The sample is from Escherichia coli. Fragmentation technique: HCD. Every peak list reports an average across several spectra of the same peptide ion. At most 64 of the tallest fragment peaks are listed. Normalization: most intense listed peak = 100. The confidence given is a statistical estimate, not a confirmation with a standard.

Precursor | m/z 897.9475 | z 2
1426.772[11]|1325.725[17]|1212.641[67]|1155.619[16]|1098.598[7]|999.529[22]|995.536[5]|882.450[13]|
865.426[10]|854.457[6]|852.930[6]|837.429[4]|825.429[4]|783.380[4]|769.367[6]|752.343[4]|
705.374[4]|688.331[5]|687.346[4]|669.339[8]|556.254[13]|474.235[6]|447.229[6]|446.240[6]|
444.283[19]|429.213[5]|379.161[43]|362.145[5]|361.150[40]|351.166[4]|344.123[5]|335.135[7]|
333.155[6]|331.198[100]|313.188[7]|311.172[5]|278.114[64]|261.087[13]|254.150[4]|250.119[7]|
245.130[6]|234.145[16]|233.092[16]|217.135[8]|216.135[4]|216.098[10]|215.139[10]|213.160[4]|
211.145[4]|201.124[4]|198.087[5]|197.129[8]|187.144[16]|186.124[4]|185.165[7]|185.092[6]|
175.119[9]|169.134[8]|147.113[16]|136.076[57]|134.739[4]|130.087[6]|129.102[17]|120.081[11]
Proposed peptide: YNTLGGVCLNVGC[Carbamidomethyl]IPSK [0.90]
Mods: carbamidomethylation on C13 | Explained intensity: 58% | From protein: Dihydrolipoyl dehydrogenase (lpdA, P0A9P0) | Residues: 38-54 | Organism: Escherichia coli
Peak annotations:
1426.772[11] (?)|1325.725[17] (?)|1212.641[67] (?)|1155.619[16] (?)|1098.598[7] (?)|999.529[22] (?)|995.536[5] (?)|882.450[13] (?)|
865.426[10] (?)|854.457[6] (?)|852.930[6] (?)|837.429[4] (?)|825.429[4] (?)|783.380[4] (?)|769.367[6] (?)|752.343[4] (?)|
705.374[4] (?)|688.331[5] (b7-NH3)|687.346[4] (b7-H2O)|669.339[8] (?)|556.254[13] (?)|474.235[6] (b4-H2O)|447.229[6] (?)|446.240[6] (?)|
444.283[19] (y4)|429.213[5] (y8-NH3++)|379.161[43] (b3)|362.145[5] (?)|361.150[40] (b3-H2O)|351.166[4] (a3)|344.123[5] (?)|335.135[7] (?)|
333.155[6] (?)|331.198[100] (y3)|313.188[7] (y3-H2O)|311.172[5] (?)|278.114[64] (b2)|261.087[13] (b2-NH3)|254.150[4] (?)|250.119[7] (a2)|
245.130[6] (?)|234.145[16] (y2)|233.092[16] (?)|217.135[8] (?)|216.135[4] (y2-H2O)|216.098[10] (internal NT)|215.139[10] (internal TL)|213.160[4] (?)|
211.145[4] (internal IP)|201.124[4] (?)|198.087[5] (internal NT-H2O)|197.129[8] (internal TL-H2O)|187.144[16] (internal TL-CO)|186.124[4] (?)|185.165[7] (?)|185.092[6] (internal PS)|
175.119[9] (?)|169.134[8] (?)|147.113[16] (y1)|136.076[57] (Imm-Y)|134.739[4] (?)|130.087[6] (y1-NH3)|129.102[17] (y1-H2O)|120.081[11] (?)